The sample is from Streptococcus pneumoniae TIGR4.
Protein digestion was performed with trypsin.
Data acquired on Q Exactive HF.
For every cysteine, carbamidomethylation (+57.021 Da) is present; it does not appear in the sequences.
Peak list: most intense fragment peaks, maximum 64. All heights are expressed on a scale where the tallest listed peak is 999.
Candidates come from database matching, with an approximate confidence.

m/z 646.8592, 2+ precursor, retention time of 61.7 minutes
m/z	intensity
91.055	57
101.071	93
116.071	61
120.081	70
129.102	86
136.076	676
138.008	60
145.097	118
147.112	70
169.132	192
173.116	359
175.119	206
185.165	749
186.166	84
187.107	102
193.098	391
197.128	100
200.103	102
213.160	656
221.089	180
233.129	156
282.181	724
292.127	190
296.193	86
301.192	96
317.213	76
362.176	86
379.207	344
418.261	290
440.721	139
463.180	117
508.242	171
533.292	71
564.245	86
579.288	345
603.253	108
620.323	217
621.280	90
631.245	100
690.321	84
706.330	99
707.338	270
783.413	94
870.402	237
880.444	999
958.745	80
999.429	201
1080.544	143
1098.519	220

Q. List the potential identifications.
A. LVSIPYSDTGLK
Confidence in the match: high

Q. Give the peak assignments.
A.
- y1-H2O, 129.102
- immonium Y, 136.076
- y1, 147.112
- a2, 185.165
- a2 iso1, 186.166
- int(VS), 187.107
- b2, 213.160
- b3-H2O, 282.181
- y3, 317.213
- y4, 418.261
- y8 2+, 440.721
- int(PYSD), 463.180
- y5, 533.292
- y6, 620.323
- y8, 880.444
- y10, 1080.544

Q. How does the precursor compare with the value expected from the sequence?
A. By calculation the m/z is 646.8585, which means an error of +1.1 ppm.